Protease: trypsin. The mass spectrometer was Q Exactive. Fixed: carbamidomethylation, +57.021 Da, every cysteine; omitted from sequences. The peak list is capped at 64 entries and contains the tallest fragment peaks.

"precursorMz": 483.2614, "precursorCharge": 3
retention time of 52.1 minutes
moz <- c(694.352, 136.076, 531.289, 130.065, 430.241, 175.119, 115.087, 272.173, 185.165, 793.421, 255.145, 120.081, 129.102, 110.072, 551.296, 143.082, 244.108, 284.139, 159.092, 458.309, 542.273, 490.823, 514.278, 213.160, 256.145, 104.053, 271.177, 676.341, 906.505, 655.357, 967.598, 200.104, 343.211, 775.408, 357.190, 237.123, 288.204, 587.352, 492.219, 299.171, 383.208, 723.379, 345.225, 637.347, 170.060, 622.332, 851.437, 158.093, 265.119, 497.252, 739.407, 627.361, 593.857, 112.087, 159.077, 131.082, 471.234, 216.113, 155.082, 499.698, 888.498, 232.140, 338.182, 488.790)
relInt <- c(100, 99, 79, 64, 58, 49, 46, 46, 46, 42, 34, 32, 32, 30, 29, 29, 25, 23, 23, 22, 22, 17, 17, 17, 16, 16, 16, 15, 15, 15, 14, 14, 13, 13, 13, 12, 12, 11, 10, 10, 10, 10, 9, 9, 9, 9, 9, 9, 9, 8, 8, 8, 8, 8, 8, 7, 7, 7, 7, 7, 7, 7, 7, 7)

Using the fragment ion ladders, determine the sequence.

In neutral form, the 3+ precursor at m/z 483.2614 has a mass of 1446.762 Da.

With water plus a proton (19.018) as the starting point, the y ladder from the C-terminus reads:
y1 175.119: +156.101 = R
y2 272.173: +97.054 = P
y3 343.211: +71.038 = A
y4 430.241: +87.030 = S
y5 531.289: +101.048 = T
y6 694.352: +163.063 = Y
y7 793.421: +99.069 = V
y8 906.505: +113.084 = L/I
From: last y ion; to: whole peptide (MH+); difference: 541.26 = residues not identified by this step

b ions read from the N-terminal end; the starting point is a proton (1.007):
b2 143.082: +142.075 = tentatively A + A
b3 200.104: +57.022 = G
b4 299.171: +99.067 = V
b6 542.273: +243.102 = tentatively D + K, or D + Q, or E + N, or G + W, order unknown
b7 655.357: +113.084 = L/I

Partial sequence: [gap 142.075]GV[gap 243.102]LVYTSAPR. Read L as L or I.

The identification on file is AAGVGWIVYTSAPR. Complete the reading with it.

142.075 = AA (calculated 142.074)
243.102 = GW (calculated 243.101)
Calculated mass 1446.762 Da; observed 1446.762 Da.

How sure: 0.99
Ions assigned: 694.352 y(6), 136.076 immonium Y, 531.289 y(5), 430.241 y(4), 175.119 y(1), 115.087 a(2), 272.173 y(2), 793.421 y(7), 255.145 y(2)-NH3, 143.082 b(2), 244.108 int(GW), 159.092 immonium W, 542.273 b(6), 514.278 a(6), 271.177 a(4), 676.341 y(6)-H2O, 906.505 y(8), 655.357 b(7), 200.104 b(3), 343.211 y(3), 775.408 y(7)-H2O, 357.190 int(GWI), 237.123 int(YT-CO), 299.171 b(4), 637.347 b(7)-H2O, 158.093 y(1)-NH3, 265.119 int(YT), 627.361 a(7), 112.087 immonium R-NH3, 159.077 int(SA), 131.082 int(SA-CO), 216.113 int(GW-CO), 888.498 y(8)-H2O, 338.182 b(5)-H2O
Probably mixed in: VLPWVQTAGGVYR (3+), giving 213.160 b(2), 551.296 y(5), 622.332 y(6), 723.379 y(7), 851.437 y(8)